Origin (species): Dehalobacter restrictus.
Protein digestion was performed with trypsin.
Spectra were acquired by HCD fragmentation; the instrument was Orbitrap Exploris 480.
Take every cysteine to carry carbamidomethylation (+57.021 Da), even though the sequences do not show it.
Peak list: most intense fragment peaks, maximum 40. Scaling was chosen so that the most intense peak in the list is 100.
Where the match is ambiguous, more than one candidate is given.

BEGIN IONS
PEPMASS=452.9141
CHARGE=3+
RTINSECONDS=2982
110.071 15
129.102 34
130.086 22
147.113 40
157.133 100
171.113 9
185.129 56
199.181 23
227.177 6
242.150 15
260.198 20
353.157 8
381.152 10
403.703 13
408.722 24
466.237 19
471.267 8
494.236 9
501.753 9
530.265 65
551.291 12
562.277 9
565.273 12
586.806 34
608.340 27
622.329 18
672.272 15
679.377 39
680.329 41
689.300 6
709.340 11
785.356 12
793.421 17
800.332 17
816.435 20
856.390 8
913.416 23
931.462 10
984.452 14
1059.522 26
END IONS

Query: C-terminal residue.
Lysine [K].

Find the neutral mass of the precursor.
With 1.00728 as the proton mass, (m/z − 1.00728) × 3 = 1355.720 Da.

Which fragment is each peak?
y1 at 147.113, y2 at 260.198, y5 at 608.340, y6 at 679.377, y7 at 816.435, y7²⁺ at 408.722, y8 at 931.462, y8²⁺ at 466.237, y9²⁺ at 501.753, y10 at 1059.522, y10²⁺ at 530.265, y11²⁺ at 586.806, y12²⁺ at 622.329, b2 at 185.129, y1-H2O at 129.102, y1-NH3 at 130.086, a2 at 157.133, int LG at 171.113, int QL at 242.150, int GADH at 381.152, imm(H) at 110.071

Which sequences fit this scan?
IALGADHAGYQLK, probability 99%

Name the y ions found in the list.
y1, y2, y5, y6, y7, y8, y9, y10, y11 and y12.